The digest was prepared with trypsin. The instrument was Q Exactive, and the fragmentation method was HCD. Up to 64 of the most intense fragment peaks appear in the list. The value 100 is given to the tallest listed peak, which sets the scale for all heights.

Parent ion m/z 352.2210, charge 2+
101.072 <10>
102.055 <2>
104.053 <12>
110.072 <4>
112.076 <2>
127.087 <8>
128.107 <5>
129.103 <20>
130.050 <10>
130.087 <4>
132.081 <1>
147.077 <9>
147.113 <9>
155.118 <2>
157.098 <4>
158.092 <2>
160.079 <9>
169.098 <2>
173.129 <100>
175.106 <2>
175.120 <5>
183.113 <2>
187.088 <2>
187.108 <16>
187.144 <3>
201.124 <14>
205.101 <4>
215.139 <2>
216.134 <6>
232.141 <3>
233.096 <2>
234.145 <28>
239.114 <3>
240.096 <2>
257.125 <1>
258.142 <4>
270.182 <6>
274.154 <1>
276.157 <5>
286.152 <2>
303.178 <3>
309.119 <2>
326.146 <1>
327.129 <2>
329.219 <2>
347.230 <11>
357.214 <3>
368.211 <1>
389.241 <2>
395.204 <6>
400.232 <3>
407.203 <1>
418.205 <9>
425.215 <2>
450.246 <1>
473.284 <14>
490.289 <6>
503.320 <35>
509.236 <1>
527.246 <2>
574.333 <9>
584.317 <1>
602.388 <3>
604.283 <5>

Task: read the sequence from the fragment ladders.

For precursor m/z 352.2210 and charge 2+: neutral mass 702.427 Da.

y ladder (C-terminus first), start = water + proton (19.018):
y1 147.113: +128.095 = K
y2 234.145: +87.032 = S
y3 347.230: +113.085 = L/I
y? 503.320: +156.090 = a gap that fits R, or G + V (order open)
y? 602.388: +99.068 = V
How far from the last y ion to MH+? 101.05 = T

Beginning at a proton (1.007), read the b ions from the N-terminus:
b2 201.124: +200.117 = a gap that fits L/I + S, or T + V (order open)
b3 258.142: +57.018 = G
b4 357.214: +99.072 = V
Going from the last b ion to the whole peptide (MH+ minus water): 328.21 = an unassigned stretch

This spectrum was matched to TVGVISK, which has a computed mass of 702.428 Da. The ladders do not distinguish L from I.

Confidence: 99%
Peak labels:
- y(1)-H2O, 129.10
- y(1)-NH3, 130.09
- y(1), 147.11
- int(VG), 157.10
- a(2), 173.13
- b(2)-H2O, 183.11
- b(2), 201.12
- y(4)-NH3^2+, 215.14
- y(2)-H2O, 216.13
- y(2), 234.15
- b(3), 258.14
- int(GVI), 270.18
- y(3)-H2O, 329.22
- y(3), 347.23
- b(4), 357.21
- y(5), 503.32
- y(6), 602.39